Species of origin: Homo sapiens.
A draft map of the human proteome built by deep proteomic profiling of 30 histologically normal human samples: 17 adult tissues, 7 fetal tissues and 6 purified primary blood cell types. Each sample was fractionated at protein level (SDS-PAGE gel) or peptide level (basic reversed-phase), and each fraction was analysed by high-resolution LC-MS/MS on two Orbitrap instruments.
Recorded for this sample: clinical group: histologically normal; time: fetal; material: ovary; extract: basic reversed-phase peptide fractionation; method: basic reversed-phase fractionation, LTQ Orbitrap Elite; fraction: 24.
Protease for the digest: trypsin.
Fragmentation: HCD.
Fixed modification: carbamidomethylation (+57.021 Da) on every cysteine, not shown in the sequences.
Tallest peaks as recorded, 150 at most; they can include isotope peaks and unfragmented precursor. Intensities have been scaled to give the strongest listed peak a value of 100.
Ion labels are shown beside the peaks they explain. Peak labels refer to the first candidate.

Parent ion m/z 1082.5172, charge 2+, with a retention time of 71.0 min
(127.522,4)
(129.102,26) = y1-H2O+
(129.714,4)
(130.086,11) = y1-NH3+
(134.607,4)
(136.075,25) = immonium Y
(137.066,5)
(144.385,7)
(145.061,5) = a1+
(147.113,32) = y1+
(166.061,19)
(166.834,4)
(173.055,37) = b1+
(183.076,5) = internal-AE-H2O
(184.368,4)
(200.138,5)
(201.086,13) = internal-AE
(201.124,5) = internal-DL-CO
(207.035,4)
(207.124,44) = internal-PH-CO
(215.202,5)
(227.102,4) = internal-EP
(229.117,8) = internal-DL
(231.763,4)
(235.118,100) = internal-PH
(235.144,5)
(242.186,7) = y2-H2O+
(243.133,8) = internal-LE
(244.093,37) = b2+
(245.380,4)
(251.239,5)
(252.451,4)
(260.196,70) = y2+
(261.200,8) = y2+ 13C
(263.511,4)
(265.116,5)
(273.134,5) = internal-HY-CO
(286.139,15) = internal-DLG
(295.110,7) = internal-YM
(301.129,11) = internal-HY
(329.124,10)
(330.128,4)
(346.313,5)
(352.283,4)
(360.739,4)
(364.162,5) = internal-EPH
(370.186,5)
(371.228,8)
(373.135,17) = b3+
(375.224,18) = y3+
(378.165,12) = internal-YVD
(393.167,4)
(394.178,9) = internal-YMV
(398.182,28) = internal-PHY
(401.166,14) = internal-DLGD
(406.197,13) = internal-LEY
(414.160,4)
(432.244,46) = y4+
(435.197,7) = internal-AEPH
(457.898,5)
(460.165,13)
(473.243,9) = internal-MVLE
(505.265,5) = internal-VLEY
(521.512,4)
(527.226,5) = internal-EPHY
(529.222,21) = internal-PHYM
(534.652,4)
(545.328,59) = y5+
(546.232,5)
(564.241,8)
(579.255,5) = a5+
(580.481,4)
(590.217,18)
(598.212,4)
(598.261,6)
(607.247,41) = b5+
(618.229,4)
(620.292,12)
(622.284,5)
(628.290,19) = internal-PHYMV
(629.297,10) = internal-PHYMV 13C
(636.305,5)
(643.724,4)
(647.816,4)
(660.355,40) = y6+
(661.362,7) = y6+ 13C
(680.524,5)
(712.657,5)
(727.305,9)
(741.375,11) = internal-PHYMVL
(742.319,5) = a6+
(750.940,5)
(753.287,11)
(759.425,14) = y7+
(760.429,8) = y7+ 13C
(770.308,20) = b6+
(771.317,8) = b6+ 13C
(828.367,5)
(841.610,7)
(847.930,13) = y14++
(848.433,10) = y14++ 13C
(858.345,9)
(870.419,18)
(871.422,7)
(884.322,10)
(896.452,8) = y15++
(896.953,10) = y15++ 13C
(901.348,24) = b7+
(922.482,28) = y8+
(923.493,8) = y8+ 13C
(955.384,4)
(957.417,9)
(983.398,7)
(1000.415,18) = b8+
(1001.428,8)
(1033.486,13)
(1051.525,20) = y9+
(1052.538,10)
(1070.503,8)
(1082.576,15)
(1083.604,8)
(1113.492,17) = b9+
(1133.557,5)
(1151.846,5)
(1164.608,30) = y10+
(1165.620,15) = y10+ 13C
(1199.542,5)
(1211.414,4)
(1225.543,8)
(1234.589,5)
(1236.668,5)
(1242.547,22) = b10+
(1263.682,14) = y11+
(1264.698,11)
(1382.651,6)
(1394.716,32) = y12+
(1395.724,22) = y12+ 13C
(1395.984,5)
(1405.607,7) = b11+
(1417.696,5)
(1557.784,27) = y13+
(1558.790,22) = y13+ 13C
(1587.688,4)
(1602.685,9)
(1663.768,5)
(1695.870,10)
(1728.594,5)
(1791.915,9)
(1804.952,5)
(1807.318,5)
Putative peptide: (carb)-EAEPHYMVLEYVDLGDLK
Estimated probability: 0.99
Modified residues: carbamylation on the N-terminus
Mass error: +0.2 ppm
Bonds covered: 17 of 17
From protein: Inactive tyrosine-protein kinase 7 (PTK7, Q13308)
Protein's organism: Homo sapiens
Observed mass: 2163.020 Da